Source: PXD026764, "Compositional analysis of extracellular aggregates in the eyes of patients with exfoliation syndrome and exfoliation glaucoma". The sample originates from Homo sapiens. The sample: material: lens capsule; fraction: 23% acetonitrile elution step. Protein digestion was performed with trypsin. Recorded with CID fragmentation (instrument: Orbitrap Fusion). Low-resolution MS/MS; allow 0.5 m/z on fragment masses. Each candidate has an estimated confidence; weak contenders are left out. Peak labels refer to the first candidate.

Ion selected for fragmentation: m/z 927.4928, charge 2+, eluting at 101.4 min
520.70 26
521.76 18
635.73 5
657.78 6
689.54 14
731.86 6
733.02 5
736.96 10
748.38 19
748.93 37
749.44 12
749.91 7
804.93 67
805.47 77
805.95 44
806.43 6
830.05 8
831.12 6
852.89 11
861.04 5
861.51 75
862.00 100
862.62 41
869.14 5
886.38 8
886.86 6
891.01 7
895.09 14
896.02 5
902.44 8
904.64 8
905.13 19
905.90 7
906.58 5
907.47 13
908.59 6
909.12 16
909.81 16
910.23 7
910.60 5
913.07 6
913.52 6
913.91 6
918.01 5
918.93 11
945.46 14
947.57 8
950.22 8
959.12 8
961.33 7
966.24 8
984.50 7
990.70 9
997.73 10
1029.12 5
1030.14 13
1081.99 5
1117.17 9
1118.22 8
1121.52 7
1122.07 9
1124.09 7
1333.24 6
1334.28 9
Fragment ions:
- y6, 736.96
- b5, 830.05
- y8, 895.09
- y8 iso1, 896.02
- b6, 959.12
- b7, 1030.14
- b8, 1117.17
First choice: [TMT6plex]-SWEVVEASSEYILL
Reliability: 25%
Observed mass: 1852.971 Da